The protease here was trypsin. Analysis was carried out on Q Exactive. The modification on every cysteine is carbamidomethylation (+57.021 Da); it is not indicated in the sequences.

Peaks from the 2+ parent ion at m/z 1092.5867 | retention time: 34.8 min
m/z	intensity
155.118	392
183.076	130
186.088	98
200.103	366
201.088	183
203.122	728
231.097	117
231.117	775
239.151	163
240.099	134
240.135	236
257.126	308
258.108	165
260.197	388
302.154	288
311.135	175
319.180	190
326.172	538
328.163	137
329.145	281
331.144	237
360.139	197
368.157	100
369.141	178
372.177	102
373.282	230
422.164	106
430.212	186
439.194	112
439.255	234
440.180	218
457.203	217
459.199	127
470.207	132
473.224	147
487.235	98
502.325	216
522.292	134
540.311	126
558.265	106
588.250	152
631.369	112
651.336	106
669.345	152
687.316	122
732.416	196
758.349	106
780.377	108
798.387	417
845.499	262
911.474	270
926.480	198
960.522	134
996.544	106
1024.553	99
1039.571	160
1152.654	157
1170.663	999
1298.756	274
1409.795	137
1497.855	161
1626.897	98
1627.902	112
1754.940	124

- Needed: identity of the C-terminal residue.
  It is lysine (K).

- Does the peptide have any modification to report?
  None.

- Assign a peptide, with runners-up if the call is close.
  {"VMAQGAEAQKPLDLTEELLK": 0.99}

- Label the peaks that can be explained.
  183.076 (int AE-H2O) | 186.088 (int QG) | 200.103 (int AQ) | 201.088 (int AE) | 203.122 (a_2) | 231.097 (int TE) | 231.117 (b_2) | 240.099 (int GAE-H2O) | 257.126 (int AQG) | 258.108 (int GAE) | 260.197 (y_2) | 302.154 (b_3) | 311.135 (int EAQ-H2O) | 326.172 (int PLD) | 328.163 (int AQGA) | 329.145 (int EAQ) | 331.144 (int MAQ) | 360.139 (int TEE) | 372.177 (int EEL) | 373.282 (y_3) | 430.212 (b_4) | 439.255 (int PLDL) | 470.207 (b_5-NH3) | 473.224 (int LTEE) | 487.235 (b_5) | 502.325 (y_4) | 558.265 (b_6) | 631.369 (y_5) | 669.345 (int PLDLTE) | 687.316 (b_7) | 732.416 (y_6) | 758.349 (b_8) | 845.499 (y_7) | 960.522 (y_8) | 1152.654 (y_10-H2O) | 1170.663 (y_10) | 1298.756 (y_11) | 1409.795 (y_12-NH3) | 1497.855 (y_13) | 1626.897 (y_14) | 1627.902 (y_14 isotope)

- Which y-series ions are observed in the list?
  y2, y3, y4, y5, y6, y7, y8, y10, y11, y13 and y14.

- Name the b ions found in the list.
  b2, b3, b4, b5, b6, b7 and b8.

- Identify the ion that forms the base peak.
  The peak at m/z 1170.663 is assigned to y_10, which represents the last 10 residues (PLDLTEELLK), charge 1+.